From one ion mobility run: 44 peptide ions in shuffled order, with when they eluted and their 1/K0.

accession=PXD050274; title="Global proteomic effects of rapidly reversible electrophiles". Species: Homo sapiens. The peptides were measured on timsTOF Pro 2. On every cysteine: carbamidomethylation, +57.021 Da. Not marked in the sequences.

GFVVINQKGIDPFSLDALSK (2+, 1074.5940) RT 43.0 min; 1/K0 = 1.262
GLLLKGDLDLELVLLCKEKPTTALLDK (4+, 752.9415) RT 43.8 min; 1/K0 = 0.976
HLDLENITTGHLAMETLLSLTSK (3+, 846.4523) RT 48.0 min; 1/K0 = 0.946
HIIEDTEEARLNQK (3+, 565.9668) RT 20.1 min; 1/K0 = 0.876
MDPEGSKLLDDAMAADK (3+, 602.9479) RT 32.9 min; 1/K0 = 0.816
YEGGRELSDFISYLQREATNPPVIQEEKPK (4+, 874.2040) RT 45.1 min; 1/K0 = 1.054
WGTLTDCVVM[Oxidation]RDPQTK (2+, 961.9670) RT 27.9 min; 1/K0 = 1.198
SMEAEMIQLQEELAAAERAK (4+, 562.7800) RT 43.7 min; 1/K0 = 0.850
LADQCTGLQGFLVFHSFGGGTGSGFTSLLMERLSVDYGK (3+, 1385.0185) RT 62.9 min; 1/K0 = 1.226
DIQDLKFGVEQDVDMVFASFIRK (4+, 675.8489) RT 54.7 min; 1/K0 = 0.890
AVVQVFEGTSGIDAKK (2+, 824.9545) RT 28.7 min; 1/K0 = 1.104
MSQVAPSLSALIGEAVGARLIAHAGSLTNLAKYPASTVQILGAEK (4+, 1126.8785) RT 51.5 min; 1/K0 = 1.263
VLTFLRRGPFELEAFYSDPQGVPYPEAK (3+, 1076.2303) RT 42.7 min; 1/K0 = 0.962
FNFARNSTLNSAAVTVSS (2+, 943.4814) RT 32.6 min; 1/K0 = 1.131
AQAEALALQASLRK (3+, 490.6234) RT 27.5 min; 1/K0 = 0.822
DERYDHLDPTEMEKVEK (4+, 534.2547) RT 25.9 min; 1/K0 = 0.825
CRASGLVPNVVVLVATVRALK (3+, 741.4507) RT 46.1 min; 1/K0 = 1.007
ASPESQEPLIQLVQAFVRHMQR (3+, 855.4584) RT 53.6 min; 1/K0 = 1.001
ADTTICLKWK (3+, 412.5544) RT 28.9 min; 1/K0 = 0.731
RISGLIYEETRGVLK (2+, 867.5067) RT 30.8 min; 1/K0 = 1.113
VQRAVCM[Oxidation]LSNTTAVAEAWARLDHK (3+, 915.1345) RT 34.3 min; 1/K0 = 1.122
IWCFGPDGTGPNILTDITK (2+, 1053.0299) RT 47.0 min; 1/K0 = 1.046
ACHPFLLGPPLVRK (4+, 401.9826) RT 31.1 min; 1/K0 = 0.739
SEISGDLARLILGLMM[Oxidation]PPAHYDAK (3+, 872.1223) RT 53.4 min; 1/K0 = 1.108
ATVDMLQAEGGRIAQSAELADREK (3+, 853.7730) RT 33.7 min; 1/K0 = 1.090
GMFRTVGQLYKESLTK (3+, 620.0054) RT 31.2 min; 1/K0 = 0.870
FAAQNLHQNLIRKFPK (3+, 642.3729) RT 25.6 min; 1/K0 = 0.897
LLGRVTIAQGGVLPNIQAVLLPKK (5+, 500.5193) RT 42.1 min; 1/K0 = 0.858
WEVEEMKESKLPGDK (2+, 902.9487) RT 26.7 min; 1/K0 = 1.124
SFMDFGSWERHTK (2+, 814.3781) RT 33.0 min; 1/K0 = 1.070
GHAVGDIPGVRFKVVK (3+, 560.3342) RT 26.0 min; 1/K0 = 0.837
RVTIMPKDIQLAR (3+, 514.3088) RT 27.4 min; 1/K0 = 0.851
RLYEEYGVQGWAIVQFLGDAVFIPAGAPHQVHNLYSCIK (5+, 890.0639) RT 51.9 min; 1/K0 = 1.069
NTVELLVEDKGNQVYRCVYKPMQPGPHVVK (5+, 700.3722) RT 32.7 min; 1/K0 = 0.944
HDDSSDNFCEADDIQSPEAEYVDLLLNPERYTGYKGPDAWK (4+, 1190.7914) RT 46.3 min; 1/K0 = 1.077
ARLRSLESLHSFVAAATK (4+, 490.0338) RT 30.7 min; 1/K0 = 0.862
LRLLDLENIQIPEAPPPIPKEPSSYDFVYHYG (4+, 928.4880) RT 46.4 min; 1/K0 = 1.106
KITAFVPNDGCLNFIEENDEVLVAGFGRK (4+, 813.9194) RT 44.0 min; 1/K0 = 1.003
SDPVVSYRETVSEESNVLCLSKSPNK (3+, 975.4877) RT 32.5 min; 1/K0 = 1.088
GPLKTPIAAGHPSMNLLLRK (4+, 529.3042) RT 29.9 min; 1/K0 = 0.861
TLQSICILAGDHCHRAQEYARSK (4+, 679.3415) RT 24.8 min; 1/K0 = 0.906
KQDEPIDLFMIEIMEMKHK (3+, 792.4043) RT 43.5 min; 1/K0 = 1.046
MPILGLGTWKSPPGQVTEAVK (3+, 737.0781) RT 38.4 min; 1/K0 = 0.924
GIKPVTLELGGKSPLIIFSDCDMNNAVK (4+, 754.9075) RT 41.8 min; 1/K0 = 1.048